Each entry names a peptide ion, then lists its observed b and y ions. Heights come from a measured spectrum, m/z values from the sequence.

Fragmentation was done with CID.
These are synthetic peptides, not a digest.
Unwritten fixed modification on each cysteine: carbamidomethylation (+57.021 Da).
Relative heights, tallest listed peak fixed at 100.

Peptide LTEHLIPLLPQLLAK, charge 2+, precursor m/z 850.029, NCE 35
331.234 1 y3
344.182 1 b3
444.318 1 y4
448.302 1 y8++
481.241 4 b4
553.371 1 y10++
564.345 1 b10++
572.377 1 y5
594.325 24 b5
628.374 1 b11++
669.429 9 y6
678.442 3 y12++
684.916 2 b12++
707.409 55 b6
742.964 1 y13++
776.977 1 b14++
782.513 3 y7
793.487 1 y14++
804.461 1 b7
895.598 2 y8
917.545 2 b8
992.650 100 y9
1030.630 7 b9
1105.734 28 y10
1218.818 6 y11
1255.741 1 b11
1355.877 1 y12
1368.825 1 b12
1481.909 1 b13
1552.946 1 b14

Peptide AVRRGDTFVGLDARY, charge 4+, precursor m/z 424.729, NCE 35
171.113 1 b2
182.081 1 y1
205.113 1 y3++
219.126 1 b6+++
242.161 1 b4++
262.627 9 y4++
270.672 1 b5++
301.831 1 b8+++
319.169 4 y5++
327.214 1 b3
328.185 1 b6++
334.854 2 b9+++
338.182 2 y2
347.680 3 y6++
353.861 5 b10+++
378.709 1 b7++
391.556 8 b11+++
397.214 1 y7++
409.219 6 y3
429.898 1 b12+++
452.243 11 b8++
470.748 1 y8++
483.315 1 b4
505.611 3 b14+++
509.267 1 y13+++
521.272 1 y9++
524.246 31 y4
530.288 100 b10++
540.336 1 b5
542.290 1 y14+++
586.830 11 b11++
607.296 1 y11++
637.330 2 y5
644.344 1 b12++
655.363 1 b6
685.347 1 y12++
694.352 3 y6
793.420 1 y7

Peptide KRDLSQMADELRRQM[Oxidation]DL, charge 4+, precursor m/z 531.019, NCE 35
171.776 1 b4+++
200.619 1 b3++
243.473 1 b6+++
247.129 1 y2
257.161 1 b4++
278.813 1 y6+++
285.203 1 b2
287.153 1 b7+++
300.677 3 b5++
310.832 1 b8+++
349.175 1 b9+++
392.189 7 b10+++
394.164 2 y3
397.864 2 y9+++
400.230 7 b3
421.543 6 y10+++
430.226 5 b7++
465.224 17 y11+++
465.745 17 b8++
474.258 30 y7++
507.910 7 y12+++
513.314 20 b4
522.223 45 y4
523.258 8 b9++
536.920 1 y13+++
538.779 8 y8++
574.615 2 y14+++
587.780 8 b10++
596.293 11 y9++
600.346 6 b5
612.957 1 y15+++
625.649 7 b15+++
631.812 26 y10++
644.322 6 b11++
664.991 100 y16+++
678.324 3 y5
697.332 22 y11++
722.372 2 b12++
728.405 4 b6
761.361 11 y12++
800.423 1 b13++
804.877 4 y13++
834.425 1 y6
859.445 1 b7
861.419 1 y14++
864.452 1 b14++
930.483 2 b8
947.509 1 y7

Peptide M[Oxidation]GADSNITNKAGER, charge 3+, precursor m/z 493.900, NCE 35
175.119 3 y1
181.095 1 y3++
205.064 20 b2
276.101 13 b3
280.661 3 y5++
304.162 1 y2
337.683 10 y6++
361.183 21 y3
388.206 28 y7++
391.128 8 b4
432.220 21 y4
444.749 15 y8++
478.160 1 b5
501.770 15 y9++
524.740 1 b10++
545.286 60 y10++
560.259 7 b11++
560.315 7 y5
588.769 1 b12++
592.203 3 b6
602.799 98 y11++
638.318 84 y12++
653.291 3 b13++
666.829 100 y13++
674.358 8 y6
705.287 4 b7
775.406 7 y7
806.335 1 b8
888.490 1 y8
920.378 1 b9
1002.533 1 y9
1048.473 1 b10
1089.565 1 y10
1119.510 1 b11
1176.531 1 b12
1275.629 1 y12

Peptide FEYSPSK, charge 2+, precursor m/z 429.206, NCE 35
147.113 1 y1
234.145 1 y2
277.118 49 b2
291.150 1 y5++
331.198 3 y3
355.671 1 y6++
418.230 7 y4
440.182 2 b3
527.214 1 b4
581.293 100 y5
624.266 1 b5
710.336 7 y6
711.298 2 b6

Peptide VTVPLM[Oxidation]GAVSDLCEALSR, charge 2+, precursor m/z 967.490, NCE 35
262.151 1 y2
300.192 1 b3
375.235 1 y3
397.245 1 b4
446.272 2 y4
510.329 1 b5
575.282 2 y10++
575.315 2 y5
639.311 2 y12++
657.364 1 b6
712.829 1 y13++
714.385 1 b7
735.345 3 y6
769.371 1 y14++
817.897 100 y15++
848.429 4 y7
867.432 16 y16++
884.491 2 b9
963.456 1 y8
1050.488 13 y9
1086.550 1 b11
1149.557 7 y10
1199.634 1 b12
1220.594 2 y11
1277.615 6 y12
1359.665 1 b13
1424.651 2 y13
1488.707 1 b14
1537.735 1 y14
1559.744 1 b15
1634.788 3 y15
1672.828 1 b16
1733.856 1 y16
1759.860 1 b17

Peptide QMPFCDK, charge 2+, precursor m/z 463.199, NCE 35
147.113 1 y1
260.106 11 b2
262.140 3 y2
285.123 1 y4++
333.649 100 y5++
357.159 1 b3
399.170 2 y6++
422.170 9 y3
504.228 2 b4
569.239 5 y4
664.258 1 b5
666.292 41 y5
779.285 1 b6
797.332 1 y6

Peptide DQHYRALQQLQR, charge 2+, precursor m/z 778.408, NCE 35
244.093 1 b2
303.178 1 y2
381.152 2 b3
386.180 1 b6++
393.235 1 y6++
416.262 1 y3
442.722 1 b7++
506.752 1 b8++
506.804 1 y8++
544.215 2 b4
544.320 2 y4
570.781 4 b9++
588.336 2 y9++
627.323 1 b10++
656.865 4 y10++
672.379 2 y5
691.352 2 b11++
700.316 2 b5
720.895 100 y11++
771.353 1 b6
785.463 1 y6

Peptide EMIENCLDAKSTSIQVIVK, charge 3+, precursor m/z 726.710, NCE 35
246.181 4 y2
261.090 7 b2
350.242 1 y6++
359.265 4 y3
374.174 5 b3
444.282 3 y8++
458.334 6 y4
487.798 3 y9++
503.217 4 b4
551.845 13 y10++
586.392 16 y5
587.364 18 y11++
602.770 6 b10++
617.260 7 b5
644.877 29 y12++
646.286 10 b11++
696.810 5 b12++
699.476 26 y6
701.419 20 y13++
740.326 1 b13++
777.291 2 b6
781.435 39 y14++
786.508 35 y7
796.868 1 b14++
838.456 83 y15++
887.556 13 y8
890.375 2 b7
902.977 100 y16++
910.432 4 b16++
959.519 60 y17++
966.974 4 b17++
974.588 16 y9
1005.402 4 b8
1016.508 4 b18++
1025.040 3 y18++
1076.439 3 b9
1102.683 1 y10
1173.720 1 y11
1204.534 1 b10
1288.747 1 y12
1291.566 1 b11
1479.645 1 b13
1675.905 1 y15

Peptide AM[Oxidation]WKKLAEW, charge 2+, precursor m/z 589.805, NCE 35
205.097 39 y1
219.080 26 b2
267.131 1 b4++
331.178 1 b5++
334.140 11 y2
405.159 21 b3
405.177 21 y3
423.239 8 b7++
480.769 77 y7++
487.760 94 b8++
518.261 8 y4
533.254 7 b4
554.286 33 y8++
646.356 55 y5
661.349 18 b5
774.433 89 b6
774.451 89 y6
845.470 57 b7
960.530 100 y7
974.513 47 b8
1107.566 1 y8

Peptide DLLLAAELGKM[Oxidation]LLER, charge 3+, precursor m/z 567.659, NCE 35
175.119 1 y1
209.126 1 y3++
229.118 12 b2
265.668 1 y4++
304.162 5 y2
339.186 1 y5++
342.202 11 b3
403.234 1 y6++
417.246 4 y3
431.744 2 y7++
455.286 5 b4
488.286 1 y8++
512.805 2 b10++
526.324 3 b5
530.330 3 y4
552.808 3 y9++
586.323 7 b11++
588.326 9 y10++
597.361 1 b6
623.845 19 y11++
642.865 5 b12++
677.365 3 y5
680.387 35 y12++
699.407 3 b13++
726.403 1 b7
736.929 100 y13++
763.929 1 b14++
805.460 1 y6
839.487 1 b8
862.482 1 y7
896.509 1 b9
1024.604 1 b10
1171.639 1 b11
1284.723 1 b12

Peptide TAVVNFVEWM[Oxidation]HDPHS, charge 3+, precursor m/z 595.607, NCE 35
173.092 3 b2
228.098 1 y4++
243.109 1 y2
272.160 7 b3
340.162 11 y3
370.145 1 y6++
371.229 3 b4
455.188 1 y4
463.185 3 y7++
485.272 2 b5
527.706 4 y8++
577.240 29 y9++
632.340 1 b6
650.774 5 y10++
665.816 1 b11++
707.796 22 y11++
723.330 17 b12++
731.409 1 b7
739.283 1 y6
757.330 47 y12++
771.856 1 b13++
806.864 100 y13++
842.383 8 y14++
860.451 2 b8
925.362 1 y7
1046.531 1 b9
1054.405 1 y8
1153.473 1 y9
1193.566 1 b10
1300.542 1 y10
1414.584 1 y11

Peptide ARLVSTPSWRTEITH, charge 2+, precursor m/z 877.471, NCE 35
257.124 3 y2
341.230 1 b3
363.219 1 b7++
370.208 4 y3
440.298 1 b4
499.251 3 y4
515.259 2 y8++
527.330 5 b5
563.786 2 y9++
577.825 8 b10++
600.299 10 y5
614.309 7 y10++
628.349 33 b11++
628.378 33 b6
692.870 100 b12++
707.360 7 y12++
725.430 2 b7
749.412 27 b13++
756.400 11 y6
763.902 11 y13++
799.936 69 b14++
812.462 13 b8
841.952 26 y14++
942.479 6 y7
998.542 6 b9
1029.511 4 y8
1126.564 46 y9
1154.643 7 b10
1227.612 8 y10
1314.644 13 y11
1413.712 10 y12
1497.817 2 b13
1526.796 16 y13
1598.865 10 b14